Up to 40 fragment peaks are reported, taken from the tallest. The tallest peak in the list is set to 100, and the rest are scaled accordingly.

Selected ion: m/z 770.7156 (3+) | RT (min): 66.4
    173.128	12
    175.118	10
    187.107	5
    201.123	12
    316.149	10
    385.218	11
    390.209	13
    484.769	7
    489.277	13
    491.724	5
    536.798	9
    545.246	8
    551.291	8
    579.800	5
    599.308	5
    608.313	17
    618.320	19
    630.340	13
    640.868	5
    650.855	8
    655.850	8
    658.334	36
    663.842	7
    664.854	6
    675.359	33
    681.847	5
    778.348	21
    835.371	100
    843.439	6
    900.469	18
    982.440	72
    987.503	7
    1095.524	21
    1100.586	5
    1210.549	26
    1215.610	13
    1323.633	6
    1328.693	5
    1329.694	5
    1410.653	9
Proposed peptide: RLDC(+57.02)LK(+114.04)SLDLFGC(+57.02)EVTNR
Probability: 0.99
Competing matches: n/a
PTMs: carbamidomethylation on C4, a diglycine remnant of ubiquitin on K6 and carbamidomethylation on C13; Molecular formula: C96H160N30O32S2; Monoisotopic mass: 2309.1256 Da; Backbone bonds with an ion: 14 of 17; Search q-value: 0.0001; Protein match: Acidic leucine-rich nuclear phosphoprotein 32 family member B (Anp32b, Q9EST5); Species: Mus musculus
Peaks accounted for: 835.371: y7; 982.440: y8; 658.334: b5; 1210.549: y10; 778.348: y6; 1095.524: y9; 618.320: y5; 900.469: b6; 608.313: b9^2; 489.277: y4; 1215.610: b9; 630.340: a5; 390.209: y3; 201.123: internal SL; 173.128: internal SL-28; 385.218: b3; 316.149: internal SLD; 175.118: y1; 545.246: b4; 655.850: b10-18^2; 987.503: b7; 664.854: b10^2; 1323.633: y11; 1329.694: b10 iso1; 1100.586: b8; 1328.693: b10; 599.308: b9-18^2; 491.724: y8^2

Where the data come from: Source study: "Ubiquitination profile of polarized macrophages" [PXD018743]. Sample organism: Mus musculus. Sample conditions: material: macrophages; treatment: vehicle (PBS); extract: K-ε-GG ubiquitin remnant peptide enrichment. The proteins underwent trypsin digestion. For these measurements the instrument was Q Exactive and fragmentation was done by HCD.